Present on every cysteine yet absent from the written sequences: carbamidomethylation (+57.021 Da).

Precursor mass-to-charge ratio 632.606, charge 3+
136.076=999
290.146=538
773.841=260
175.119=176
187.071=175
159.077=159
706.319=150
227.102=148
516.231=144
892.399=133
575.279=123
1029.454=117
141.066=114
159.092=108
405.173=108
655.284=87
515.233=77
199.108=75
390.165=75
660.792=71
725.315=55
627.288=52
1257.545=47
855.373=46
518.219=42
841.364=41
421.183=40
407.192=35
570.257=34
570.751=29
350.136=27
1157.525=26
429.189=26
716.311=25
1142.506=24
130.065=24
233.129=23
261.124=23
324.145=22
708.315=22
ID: GEYPEYQHWMGLN[+0.9840]DR
Estimated probability: 99%
Modified residues: deamidation on N13
Formula: C84H114N22O27S
Matched intensity: 91%
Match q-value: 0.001
Protein match: Gamma-crystallin S (CRYGS, P06504)
Protein's organism: Bos taurus
Observed mass: 1894.796 Da
Peaks accounted for: Imm-Y (136.076); a2 (159.077); Imm-W (159.092); y1 (175.119); b2 (187.071); internal-PE-CO (199.108); internal-PE (227.102); internal-YP-CO (233.129); internal-YP (261.124); y2 (290.146); internal-HW (324.145); b3 (350.136); internal-EYP (390.165); y3 (405.173); internal-YQH (429.189); y8^2 (515.233); y12^3 (516.231); y9-H2O^2 (570.257); y9-NH3^2 (570.751); y5 (575.279); internal-PEYQH (655.284); y10^2 (660.792); y6 (706.319); y11-H2O^2 (716.311); y11^2 (725.315); y12^2 (773.841); internal-PEYQHW (841.364); y13^2 (855.373); y7 (892.399); y8 (1029.454); y9 (1157.525)

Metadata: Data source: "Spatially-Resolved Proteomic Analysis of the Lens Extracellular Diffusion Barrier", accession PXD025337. Species: Bos taurus. Laser capture microdissection of three cortical regions; soluble and insoluble fractions prepared; reduction, alkylation, Lys-C/trypsin digestion; LC-MS/MS on Q Exactive Plus. Experimental condition: material: lens cortex (laser capture microdissected). The protein sample was treated with trypsin for digestion. Spectra from Q Exactive Plus, fragmentation method HCD.